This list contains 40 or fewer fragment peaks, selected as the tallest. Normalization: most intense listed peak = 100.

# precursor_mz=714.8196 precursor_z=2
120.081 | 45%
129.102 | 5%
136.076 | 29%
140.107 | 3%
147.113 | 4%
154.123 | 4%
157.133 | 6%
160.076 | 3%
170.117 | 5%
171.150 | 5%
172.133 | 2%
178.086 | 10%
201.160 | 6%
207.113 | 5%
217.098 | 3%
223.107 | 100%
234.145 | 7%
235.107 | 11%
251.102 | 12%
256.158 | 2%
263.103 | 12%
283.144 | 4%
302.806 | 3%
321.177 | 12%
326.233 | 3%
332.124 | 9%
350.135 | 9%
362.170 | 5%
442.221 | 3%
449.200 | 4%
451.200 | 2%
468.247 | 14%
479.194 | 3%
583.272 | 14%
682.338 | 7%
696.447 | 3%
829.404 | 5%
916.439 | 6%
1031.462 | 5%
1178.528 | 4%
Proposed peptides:
#1 SYFDSFVDFSSK (confidence 0.99)
Molecular formula: C67H89N13O22
Mass error: +0.1 ppm
Explained intensity: 83%
Bonds covered: 10 of 11
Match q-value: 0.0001
Protein: FAD-linked oxidoreductase fmqD (fmqD, Q4WLW6)
Position in protein: 365-376
Precursor neutral mass: 1427.625 Da
Peptide ends: one end was not made by the enzyme
Residues whose order the peaks leave open: S1-Y2
Interpreted peaks:
  120.081 Imm-F
  129.102 y1-H2O
  136.076 Imm-Y
  147.113 y1
  207.113 internal-SF-CO
  217.098 internal-SF-H2O
  223.107 a2
  234.145 y2
  235.107 internal-SF
  251.102 b2
  263.103 internal-FD
  321.177 y3
  332.124 internal-FDS-H2O
  350.135 internal-FDS
  362.170 internal-FVD
  449.200 internal-DSFV
  468.247 y4
  583.272 y5
  682.338 y6
  829.404 y7
  916.439 y8
  1031.462 y9
  1178.528 y10

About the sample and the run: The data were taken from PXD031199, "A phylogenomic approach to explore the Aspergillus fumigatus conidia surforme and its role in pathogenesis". For digestion, trypsin was used. Data acquired on Q Exactive HF.